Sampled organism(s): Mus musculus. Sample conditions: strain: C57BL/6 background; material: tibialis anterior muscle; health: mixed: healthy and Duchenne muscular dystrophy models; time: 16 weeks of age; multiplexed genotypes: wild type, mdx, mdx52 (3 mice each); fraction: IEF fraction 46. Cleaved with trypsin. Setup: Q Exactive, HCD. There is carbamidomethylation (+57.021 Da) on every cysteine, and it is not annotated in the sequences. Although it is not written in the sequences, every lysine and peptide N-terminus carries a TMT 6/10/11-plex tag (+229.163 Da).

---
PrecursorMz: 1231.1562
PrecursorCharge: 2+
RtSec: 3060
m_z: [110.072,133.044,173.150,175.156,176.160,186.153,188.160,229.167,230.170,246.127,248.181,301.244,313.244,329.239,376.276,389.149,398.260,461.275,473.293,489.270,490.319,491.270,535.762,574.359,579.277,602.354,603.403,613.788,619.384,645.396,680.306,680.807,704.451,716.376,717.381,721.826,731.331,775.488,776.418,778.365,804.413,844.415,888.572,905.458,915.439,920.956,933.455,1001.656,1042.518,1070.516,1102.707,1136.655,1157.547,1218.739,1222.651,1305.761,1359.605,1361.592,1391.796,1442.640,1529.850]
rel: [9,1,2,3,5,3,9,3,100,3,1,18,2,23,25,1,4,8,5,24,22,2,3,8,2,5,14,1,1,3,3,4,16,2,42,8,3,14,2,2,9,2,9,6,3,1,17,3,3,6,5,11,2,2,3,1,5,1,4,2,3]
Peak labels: 376.276 [y1 +K] | 490.319 [y2 +N] | 603.403 [y3 +L] | 704.451 [y4 +T] | 775.488 [y5 +A] | 888.572 [y6 +L] | 1001.656 [y7 +L] | 1102.707 [y8 +T] | 1391.796 [y11 +SSD] | 329.239 [b1 +V] | 489.270 [b2 +C] | 602.354 [b3 +I] | 717.381 [b4 +D] | 804.413 [b5 +S] | 933.455 [b6 +E] | 1070.516 [b7 +H] | 1157.547 [b8 +S] | 1359.605 [b10 +SD] | 680.306 [b10(2+)] | 473.293 [y2-NH3] | 915.439 [b6-H2O] | 613.788 [b9-H2O(2+)] | 1442.640 [b11-H2O] | 721.826 [b11-H2O(2+)] | 778.365 [b12-H2O(2+)] | 920.956 [b15-H2O(2+)] | 301.244 [a1] | 461.275 [a2] | 574.359 [a3] | 776.418 [a5] | 905.458 [a6] | 1042.518 [a7] | 1222.651 [p-NH3(2+)] | 389.149 [int(CID)] | 110.072 [imm. H] | 133.044 [imm. C(cam)] | 230.170 [cleaved tag] | 680.807 [b10(2+) iso1]
Candidate sequences:
1. VCIDSEHSSDTLLATLNK (almost certain, 99%)
Modified residues: only the fixed ones | Elemental formula: C99[13C]8H179N25[15N]2O36S | Calculated mass: 2460.2936 Da | Precursor error: +1.7 ppm | Intensity explained: 86% | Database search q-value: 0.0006 | Source protein: Copper transport protein ATOX1 (Atox1, O08997) | Position in protein: 40-57 | Taxon: Mus musculus | Observed mass: 2460.298 Da | Order not fixed by the main ion series: S9-D10